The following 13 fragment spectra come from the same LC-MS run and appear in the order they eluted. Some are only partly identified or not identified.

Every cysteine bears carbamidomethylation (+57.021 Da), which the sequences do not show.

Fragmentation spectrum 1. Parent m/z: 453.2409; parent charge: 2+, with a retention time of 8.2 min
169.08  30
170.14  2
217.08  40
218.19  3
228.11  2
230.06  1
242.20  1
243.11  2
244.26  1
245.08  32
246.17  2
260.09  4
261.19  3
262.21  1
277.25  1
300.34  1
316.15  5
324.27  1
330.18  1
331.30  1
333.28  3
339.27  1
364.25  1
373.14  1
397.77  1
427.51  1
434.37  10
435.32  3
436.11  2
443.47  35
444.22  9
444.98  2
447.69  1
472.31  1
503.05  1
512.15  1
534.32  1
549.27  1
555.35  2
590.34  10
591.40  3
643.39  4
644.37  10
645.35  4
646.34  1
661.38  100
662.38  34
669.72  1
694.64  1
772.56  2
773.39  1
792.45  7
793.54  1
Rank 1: IMAGVTGEK (95%)
Mass error: -1.7 ppm | Protein: Uncharacterized protein (Tb04.3I12.420, Q583E6)
Peak assignments: 333.28 (y3), 434.37 (y4), 590.34 (y6), 661.38 (y7), 792.45 (y8), 245.08 (b2), 643.39 (y7-H2O), 644.37 (y7-NH3), 217.08 (a2), 444.22 (p-H2O++), 435.32 (y4 iso1), 591.40 (y6 iso1), 645.35 (y7-NH3 iso1), 662.38 (y7 iso1), 793.54 (y8 iso1)

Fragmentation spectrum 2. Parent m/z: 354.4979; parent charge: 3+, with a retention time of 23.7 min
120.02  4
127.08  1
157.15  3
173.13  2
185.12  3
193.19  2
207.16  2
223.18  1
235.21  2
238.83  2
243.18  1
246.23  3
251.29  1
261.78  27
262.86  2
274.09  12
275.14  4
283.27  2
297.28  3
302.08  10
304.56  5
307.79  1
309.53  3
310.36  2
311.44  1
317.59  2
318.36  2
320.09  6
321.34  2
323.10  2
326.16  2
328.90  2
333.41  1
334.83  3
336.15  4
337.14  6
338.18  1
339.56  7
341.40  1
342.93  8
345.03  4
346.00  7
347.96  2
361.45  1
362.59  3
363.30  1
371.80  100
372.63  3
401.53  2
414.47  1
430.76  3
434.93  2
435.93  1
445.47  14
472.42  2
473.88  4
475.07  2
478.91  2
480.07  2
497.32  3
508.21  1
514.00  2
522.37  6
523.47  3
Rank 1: DGFPHFDAR (98%)
Mass error: -0.7 ppm | Protein: Uncharacterized protein (Tb07.33N13.330, Q582L8)
Peak assignments: 371.80 (y6++), 445.47 (y7++), 173.13 (b2), 320.09 (b3), 302.08 (b3-H2O), 120.02 (immonium F)

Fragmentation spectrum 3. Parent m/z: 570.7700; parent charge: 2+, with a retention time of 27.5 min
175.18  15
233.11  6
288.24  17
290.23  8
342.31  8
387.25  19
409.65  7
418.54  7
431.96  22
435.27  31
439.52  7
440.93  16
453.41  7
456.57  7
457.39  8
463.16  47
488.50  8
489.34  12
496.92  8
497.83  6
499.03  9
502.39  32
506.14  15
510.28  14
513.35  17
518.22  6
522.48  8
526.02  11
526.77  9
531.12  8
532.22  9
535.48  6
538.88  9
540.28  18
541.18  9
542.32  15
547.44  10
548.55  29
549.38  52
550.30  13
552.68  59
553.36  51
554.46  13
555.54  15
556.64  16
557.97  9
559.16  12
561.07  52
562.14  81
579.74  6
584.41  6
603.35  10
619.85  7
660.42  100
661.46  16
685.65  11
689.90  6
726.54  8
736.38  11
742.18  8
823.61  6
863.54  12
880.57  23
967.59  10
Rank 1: EMGYSADVLR (98%)
Mass error: -2.3 ppm | Protein: Uncharacterized protein (Tb11.02.5780, Q384M7)
Peak assignments: 175.18 (y1), 288.24 (y2), 387.25 (y3), 502.39 (y4), 660.42 (y6), 823.61 (y7), 880.57 (y8), 440.93 (y8++), 463.16 (b4-H2O), 736.38 (b7-H2O), 233.11 (a2), 290.23 (a3), 540.28 (a5), 562.14 (p-H2O++), 661.46 (y6 iso1)

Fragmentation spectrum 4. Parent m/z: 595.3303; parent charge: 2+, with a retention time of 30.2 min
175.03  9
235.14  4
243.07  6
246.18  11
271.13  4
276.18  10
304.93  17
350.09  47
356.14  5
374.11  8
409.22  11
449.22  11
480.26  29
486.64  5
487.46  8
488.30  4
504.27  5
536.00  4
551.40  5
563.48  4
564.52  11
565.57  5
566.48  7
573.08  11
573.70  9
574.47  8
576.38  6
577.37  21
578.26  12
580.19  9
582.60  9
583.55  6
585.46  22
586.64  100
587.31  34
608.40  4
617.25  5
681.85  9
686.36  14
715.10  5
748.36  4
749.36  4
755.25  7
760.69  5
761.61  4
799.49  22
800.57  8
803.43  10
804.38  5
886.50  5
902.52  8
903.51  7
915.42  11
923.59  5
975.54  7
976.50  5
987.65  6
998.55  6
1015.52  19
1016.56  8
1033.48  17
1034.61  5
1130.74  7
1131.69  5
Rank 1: RMVWIISER (99%)
Mass error: +1.9 ppm | Protein: Uncharacterized protein (Tb11.02.3670, Q385I0)
Peak assignments: 175.03 (y1), 504.27 (y4), 617.25 (y5), 803.43 (y6), 902.52 (y7), 1033.48 (y8), 686.36 (b5), 799.49 (b6), 886.50 (b7), 1015.52 (b8), 374.11 (y3-NH3), 271.13 (b2-NH3), 998.55 (b8-NH3), 586.64 (p-H2O++), 587.31 (p-NH3++), 800.57 (b6 iso1), 804.38 (y6 iso1), 1034.61 (y8 iso1)

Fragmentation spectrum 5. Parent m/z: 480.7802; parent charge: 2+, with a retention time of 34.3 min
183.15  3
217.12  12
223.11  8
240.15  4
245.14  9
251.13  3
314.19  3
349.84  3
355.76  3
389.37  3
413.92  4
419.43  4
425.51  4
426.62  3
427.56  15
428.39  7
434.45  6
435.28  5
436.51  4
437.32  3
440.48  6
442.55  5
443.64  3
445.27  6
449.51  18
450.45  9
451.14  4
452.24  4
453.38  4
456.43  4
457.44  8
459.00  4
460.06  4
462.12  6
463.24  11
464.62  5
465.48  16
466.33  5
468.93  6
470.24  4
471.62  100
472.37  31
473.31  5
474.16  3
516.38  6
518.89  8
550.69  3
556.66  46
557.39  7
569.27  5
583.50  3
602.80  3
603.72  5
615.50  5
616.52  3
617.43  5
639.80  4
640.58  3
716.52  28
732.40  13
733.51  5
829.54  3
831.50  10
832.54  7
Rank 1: MLTVEVLR (45%); alternatively anything else (55%)
Peak assignments: 516.38 (y4), 615.50 (y5), 716.52 (y6), 829.54 (y7), 245.14 (b2), 445.27 (b4), 217.12 (a2), 471.62 (p-H2O++)

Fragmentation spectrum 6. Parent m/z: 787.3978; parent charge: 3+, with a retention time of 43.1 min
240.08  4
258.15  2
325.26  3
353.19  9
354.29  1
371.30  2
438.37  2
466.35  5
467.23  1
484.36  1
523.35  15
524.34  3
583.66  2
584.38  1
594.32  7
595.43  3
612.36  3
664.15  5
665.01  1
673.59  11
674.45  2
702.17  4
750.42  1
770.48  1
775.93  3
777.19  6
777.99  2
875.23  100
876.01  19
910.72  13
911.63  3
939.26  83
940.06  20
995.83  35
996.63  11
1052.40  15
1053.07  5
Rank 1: EQILGAPVTCNFEYNPRPVR (90%)
Mass error: -1.2 ppm | Protein: Uncharacterized protein (TB927.1.1210, Q4GZ98)
Peak assignments: 777.19 (y12++), 875.23 (y14++), 910.72 (y15++), 939.26 (y16++), 664.15 (y17+++), 1052.40 (y18++), 258.15 (b2), 484.36 (b4), 612.36 (b6), 240.08 (b2-H2O), 466.35 (b4-H2O), 523.35 (b5-H2O), 594.32 (b6-H2O), 353.19 (b3-H2O or y3-H2O), 995.83 (y17++ or b17++), 467.23 (b4-H2O iso1), 595.43 (b6-H2O iso1)

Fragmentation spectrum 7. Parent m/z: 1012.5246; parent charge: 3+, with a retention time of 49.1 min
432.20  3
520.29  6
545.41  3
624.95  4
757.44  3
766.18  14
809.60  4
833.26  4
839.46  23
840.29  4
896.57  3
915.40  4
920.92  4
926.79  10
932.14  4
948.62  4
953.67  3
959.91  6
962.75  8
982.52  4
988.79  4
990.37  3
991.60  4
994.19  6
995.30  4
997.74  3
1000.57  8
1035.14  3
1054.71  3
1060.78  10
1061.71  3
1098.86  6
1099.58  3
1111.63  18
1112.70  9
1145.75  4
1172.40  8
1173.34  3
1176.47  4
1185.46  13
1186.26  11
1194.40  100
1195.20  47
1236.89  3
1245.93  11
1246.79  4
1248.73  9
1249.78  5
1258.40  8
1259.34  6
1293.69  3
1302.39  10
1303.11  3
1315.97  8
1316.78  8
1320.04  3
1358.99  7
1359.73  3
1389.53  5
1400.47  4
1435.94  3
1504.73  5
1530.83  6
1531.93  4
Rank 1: no reliable match

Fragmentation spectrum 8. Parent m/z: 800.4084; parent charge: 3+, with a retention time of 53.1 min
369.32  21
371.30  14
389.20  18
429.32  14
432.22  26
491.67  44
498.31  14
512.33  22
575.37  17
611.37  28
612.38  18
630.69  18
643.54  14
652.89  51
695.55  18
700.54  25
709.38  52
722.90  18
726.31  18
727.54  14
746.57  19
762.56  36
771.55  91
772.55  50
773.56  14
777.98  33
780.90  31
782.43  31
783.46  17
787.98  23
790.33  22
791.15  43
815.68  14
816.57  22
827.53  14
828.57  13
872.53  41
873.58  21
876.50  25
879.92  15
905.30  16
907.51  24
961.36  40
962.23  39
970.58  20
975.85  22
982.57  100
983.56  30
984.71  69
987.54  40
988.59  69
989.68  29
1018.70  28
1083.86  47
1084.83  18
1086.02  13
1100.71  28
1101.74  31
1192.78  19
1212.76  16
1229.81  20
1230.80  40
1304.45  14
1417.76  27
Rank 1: SGLVDRFTPSEDIPNPLEPTSK (90%)
Mass error: +0.7 ppm | Protein: Uncharacterized protein (Tb05.1P6.850, Q57ZP1)
Peak assignments: 432.22 (y4), 771.55 (y7), 982.57 (y9), 491.67 (y9++), 762.56 (y14++), 876.50 (b8), 1304.45 (b12), 652.89 (b12++), 1417.76 (b13), 709.38 (b13++), 984.71 (b18++), 1083.86 (b20++), 611.37 (b6-NH3), 700.54 (b13-H2O++), 772.55 (y7 iso1), 983.56 (y9 iso1)

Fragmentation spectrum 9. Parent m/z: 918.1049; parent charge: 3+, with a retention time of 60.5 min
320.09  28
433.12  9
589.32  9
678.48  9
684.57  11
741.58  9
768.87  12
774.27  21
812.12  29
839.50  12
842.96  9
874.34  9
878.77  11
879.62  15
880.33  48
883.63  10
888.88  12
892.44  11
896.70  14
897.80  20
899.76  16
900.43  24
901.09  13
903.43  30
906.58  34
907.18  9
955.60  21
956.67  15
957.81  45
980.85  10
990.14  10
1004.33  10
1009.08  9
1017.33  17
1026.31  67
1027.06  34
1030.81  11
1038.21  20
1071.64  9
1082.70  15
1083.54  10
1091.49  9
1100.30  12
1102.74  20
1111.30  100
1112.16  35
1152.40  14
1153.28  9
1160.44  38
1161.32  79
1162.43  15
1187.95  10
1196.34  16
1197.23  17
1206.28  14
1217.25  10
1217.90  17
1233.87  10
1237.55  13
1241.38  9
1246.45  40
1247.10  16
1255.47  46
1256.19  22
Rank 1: no peptide assigned

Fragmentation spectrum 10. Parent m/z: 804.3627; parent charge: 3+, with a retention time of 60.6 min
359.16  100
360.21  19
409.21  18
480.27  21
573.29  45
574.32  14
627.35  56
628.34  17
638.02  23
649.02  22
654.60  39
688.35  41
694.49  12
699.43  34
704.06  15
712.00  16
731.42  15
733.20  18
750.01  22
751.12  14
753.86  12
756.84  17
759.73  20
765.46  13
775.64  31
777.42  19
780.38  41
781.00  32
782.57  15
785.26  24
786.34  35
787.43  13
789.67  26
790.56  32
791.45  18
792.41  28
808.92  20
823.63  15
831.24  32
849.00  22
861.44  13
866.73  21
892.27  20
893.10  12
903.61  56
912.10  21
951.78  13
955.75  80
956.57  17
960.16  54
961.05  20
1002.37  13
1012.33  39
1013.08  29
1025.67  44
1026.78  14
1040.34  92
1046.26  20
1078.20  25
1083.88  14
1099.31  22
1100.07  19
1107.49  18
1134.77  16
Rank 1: no reliable match

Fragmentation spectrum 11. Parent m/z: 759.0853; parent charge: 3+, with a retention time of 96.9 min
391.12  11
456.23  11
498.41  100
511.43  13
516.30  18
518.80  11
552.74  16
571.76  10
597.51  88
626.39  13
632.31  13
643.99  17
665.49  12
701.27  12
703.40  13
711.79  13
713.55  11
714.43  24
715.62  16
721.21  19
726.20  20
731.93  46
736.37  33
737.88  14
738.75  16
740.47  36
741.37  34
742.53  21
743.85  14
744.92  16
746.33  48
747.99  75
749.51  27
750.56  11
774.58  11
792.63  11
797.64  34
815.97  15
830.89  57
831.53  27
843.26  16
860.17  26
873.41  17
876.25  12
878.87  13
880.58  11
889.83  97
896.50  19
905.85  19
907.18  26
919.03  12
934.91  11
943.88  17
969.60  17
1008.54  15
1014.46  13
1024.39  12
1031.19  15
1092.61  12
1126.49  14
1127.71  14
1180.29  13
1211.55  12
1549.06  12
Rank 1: LMLPQYSVGCVMVSLVPLLR (65%); alternatively anything else (35%)
Peak assignments: 498.41 (y4), 597.51 (y5), 797.64 (y7), 896.50 (y8), 643.99 (y11++), 746.33 (b6), 889.83 (b16++), 774.58 (b14-H2O++), 830.89 (b15-H2O++), 880.58 (b16-H2O++)

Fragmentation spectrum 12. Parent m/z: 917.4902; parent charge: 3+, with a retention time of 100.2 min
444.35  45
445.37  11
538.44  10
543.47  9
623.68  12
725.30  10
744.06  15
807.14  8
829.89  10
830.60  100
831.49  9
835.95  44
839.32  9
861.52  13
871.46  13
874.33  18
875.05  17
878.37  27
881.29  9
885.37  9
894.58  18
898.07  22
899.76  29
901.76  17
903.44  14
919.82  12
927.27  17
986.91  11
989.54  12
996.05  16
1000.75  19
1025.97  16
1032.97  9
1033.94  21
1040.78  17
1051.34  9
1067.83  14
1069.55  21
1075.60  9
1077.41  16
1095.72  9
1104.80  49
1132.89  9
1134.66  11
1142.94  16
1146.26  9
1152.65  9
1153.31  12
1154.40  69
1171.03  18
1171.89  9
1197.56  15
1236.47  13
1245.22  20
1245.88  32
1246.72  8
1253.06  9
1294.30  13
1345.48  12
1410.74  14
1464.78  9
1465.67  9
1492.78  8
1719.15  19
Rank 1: [Gln->pyro-Glu]-QAEVAIMHLNESGELISAIFAVPSLK (35%); alternatively anything else (65%)
Peak assignments: 444.35 (y4), 543.47 (y5), 830.60 (y16++), 1171.03 (y22++), 1492.78 (b14), 903.44 (b17++), 1104.80 (b21++), 1154.40 (b22++), 1245.88 (b24++), 894.58 (b17-H2O++), 1095.72 (b21-H2O++), 445.37 (y4 iso1)

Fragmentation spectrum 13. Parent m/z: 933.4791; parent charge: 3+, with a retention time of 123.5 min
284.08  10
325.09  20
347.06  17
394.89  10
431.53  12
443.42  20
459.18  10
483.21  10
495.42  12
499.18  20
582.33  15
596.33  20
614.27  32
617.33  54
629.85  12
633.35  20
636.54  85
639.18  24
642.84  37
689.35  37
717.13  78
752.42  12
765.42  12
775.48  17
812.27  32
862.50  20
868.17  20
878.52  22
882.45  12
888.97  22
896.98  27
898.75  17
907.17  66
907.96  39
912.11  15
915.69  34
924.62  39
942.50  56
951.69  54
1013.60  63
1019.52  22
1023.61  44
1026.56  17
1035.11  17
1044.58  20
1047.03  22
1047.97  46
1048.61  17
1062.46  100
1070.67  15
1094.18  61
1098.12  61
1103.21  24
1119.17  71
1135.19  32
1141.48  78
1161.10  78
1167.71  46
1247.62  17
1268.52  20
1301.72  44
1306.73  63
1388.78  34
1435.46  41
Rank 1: not identified

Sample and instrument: Origin (species): Trypanosoma brucei brucei TREU927. The sample: strain: TREU927; material: affinity-purified mitoribosomal small subunit assembly intermediate. The proteins were cleaved with trypsin. Source instrument: LTQ Orbitrap Elite. The fragment scans are low resolution (about ±0.5 m/z).